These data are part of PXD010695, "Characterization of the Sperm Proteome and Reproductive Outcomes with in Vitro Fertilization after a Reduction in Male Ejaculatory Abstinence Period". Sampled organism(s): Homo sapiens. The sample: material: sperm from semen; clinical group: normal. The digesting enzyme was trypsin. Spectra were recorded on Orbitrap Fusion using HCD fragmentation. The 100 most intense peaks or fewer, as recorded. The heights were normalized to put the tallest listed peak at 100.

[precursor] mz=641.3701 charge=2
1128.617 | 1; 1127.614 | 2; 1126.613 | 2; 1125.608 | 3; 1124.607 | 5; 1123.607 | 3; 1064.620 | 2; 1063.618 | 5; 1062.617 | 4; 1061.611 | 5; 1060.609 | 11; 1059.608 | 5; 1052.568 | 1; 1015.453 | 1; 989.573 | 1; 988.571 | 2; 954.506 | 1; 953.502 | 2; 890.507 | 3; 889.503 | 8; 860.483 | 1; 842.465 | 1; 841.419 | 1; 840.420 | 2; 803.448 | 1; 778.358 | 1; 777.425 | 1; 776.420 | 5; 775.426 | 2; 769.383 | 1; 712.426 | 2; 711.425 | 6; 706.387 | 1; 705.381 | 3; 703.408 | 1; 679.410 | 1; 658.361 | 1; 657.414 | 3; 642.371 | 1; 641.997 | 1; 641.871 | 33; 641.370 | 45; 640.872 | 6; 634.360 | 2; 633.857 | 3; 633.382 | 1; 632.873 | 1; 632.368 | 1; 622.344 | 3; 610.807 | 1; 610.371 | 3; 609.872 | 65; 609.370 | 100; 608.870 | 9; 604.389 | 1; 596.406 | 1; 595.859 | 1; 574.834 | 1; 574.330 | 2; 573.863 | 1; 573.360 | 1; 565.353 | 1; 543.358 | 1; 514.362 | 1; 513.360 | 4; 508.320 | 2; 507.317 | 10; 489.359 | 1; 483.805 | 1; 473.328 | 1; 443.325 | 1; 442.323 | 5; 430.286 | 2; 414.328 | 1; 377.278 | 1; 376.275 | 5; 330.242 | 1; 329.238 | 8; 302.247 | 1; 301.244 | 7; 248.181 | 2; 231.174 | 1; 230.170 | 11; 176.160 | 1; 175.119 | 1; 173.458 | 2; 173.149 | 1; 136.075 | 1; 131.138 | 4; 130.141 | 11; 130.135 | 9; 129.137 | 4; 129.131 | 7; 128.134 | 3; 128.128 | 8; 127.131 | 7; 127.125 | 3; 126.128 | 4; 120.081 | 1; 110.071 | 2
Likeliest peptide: (+229.16)-VLAM(+15.99)DMK(+229.16)
How sure: confident, 99%
Runners-up: n/a
PTMs: a TMT 6/10/11-plex tag on the N-terminus, oxidation on M4 and a TMT 6/10/11-plex tag on K7
Theoretical neutral mass: 1280.7238 Da
Bond coverage: 6 of 6
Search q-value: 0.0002
From protein: Bifunctional epoxide hydrolase 2 (EPHX2, P34913)
Protein positions: 288-294
Organism: Homo sapiens
Marked peaks: reporter ion 126.128; reporter ion 127.125; reporter ion 127.131; reporter ion 128.128; reporter ion 128.134; reporter ion 129.131; reporter ion 129.137; reporter ion 130.135; reporter ion 130.141; reporter ion 131.138; whole tag 230.170; whole tag isotope 231.174; a1 301.244; a1 isotope 302.247; b1 329.238; b1 isotope 330.242; y1 376.275; y1 isotope 377.278; a2 414.328; b2 442.323; b2 isotope 443.325; y2 507.317; y2 isotope 508.320; b3 513.360; b3 isotope 514.362; p-CH4SO++ 609.370; p-CH4SO++ isotope 609.872; p-CH4SO++ 2nd isotope 610.371; y3 622.344; p-H2O++ 632.368; p-H2O++ isotope 632.873; p++ 641.370; p++ isotope 641.871; p++ 2nd isotope 642.371; y4-CH4SO 705.381; y4-CH4SO isotope 706.387; b5-CH4SO 711.425; b5-CH4SO isotope 712.426; y4 769.383; b5 775.426; y5-CH4SO 776.420; y5-CH4SO isotope 777.425; y5 840.420; y5 isotope 841.419; b6-CH4SO 842.465; y6-CH4SO 889.503; y6-CH4SO isotope 890.507; y6 953.502; y6 isotope 954.506